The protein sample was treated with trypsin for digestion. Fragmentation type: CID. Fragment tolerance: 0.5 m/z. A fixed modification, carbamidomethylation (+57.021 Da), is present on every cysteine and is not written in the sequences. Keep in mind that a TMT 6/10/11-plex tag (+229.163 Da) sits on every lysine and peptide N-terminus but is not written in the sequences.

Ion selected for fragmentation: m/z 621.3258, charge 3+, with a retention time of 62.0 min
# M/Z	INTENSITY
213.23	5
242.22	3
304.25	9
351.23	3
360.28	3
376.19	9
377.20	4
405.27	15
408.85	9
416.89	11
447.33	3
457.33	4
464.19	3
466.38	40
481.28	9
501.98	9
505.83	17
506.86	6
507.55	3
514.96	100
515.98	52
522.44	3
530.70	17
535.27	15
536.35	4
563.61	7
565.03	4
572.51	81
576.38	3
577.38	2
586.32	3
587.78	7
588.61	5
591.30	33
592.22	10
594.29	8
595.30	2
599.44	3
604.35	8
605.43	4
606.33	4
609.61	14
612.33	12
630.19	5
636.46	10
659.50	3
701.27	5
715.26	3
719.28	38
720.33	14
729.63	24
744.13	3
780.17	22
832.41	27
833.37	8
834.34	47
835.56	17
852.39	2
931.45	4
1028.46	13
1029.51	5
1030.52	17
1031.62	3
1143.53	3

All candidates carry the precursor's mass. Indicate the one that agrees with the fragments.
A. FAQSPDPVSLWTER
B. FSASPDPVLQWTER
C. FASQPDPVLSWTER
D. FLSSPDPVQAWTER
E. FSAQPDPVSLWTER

FSASPDPVLQWTER, option B.

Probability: 0.99
Labelled peaks:
514.96 → y8^2
572.51 → y9^2 or b9^2
834.34 → b6
466.38 → y7^2 or b7^2
719.28 → y5
591.30 → y4
832.41 → y6
729.63 → b11^2
780.17 → b12^2
1030.52 → b8
505.83 → y8-18^2
535.27 → b3
405.27 → y3
720.33 → y5 13C
1028.46 → y8
416.89 → y6^2
592.22 → y4 13C
636.46 → b10^2
304.25 → y2
604.35 → b4-18
594.29 → a4
833.37 → y6 13C
1029.51 → y8 13C
536.35 → b3 13C
605.43 → b4-18 13C
464.19 → b2
1031.62 → b8 13C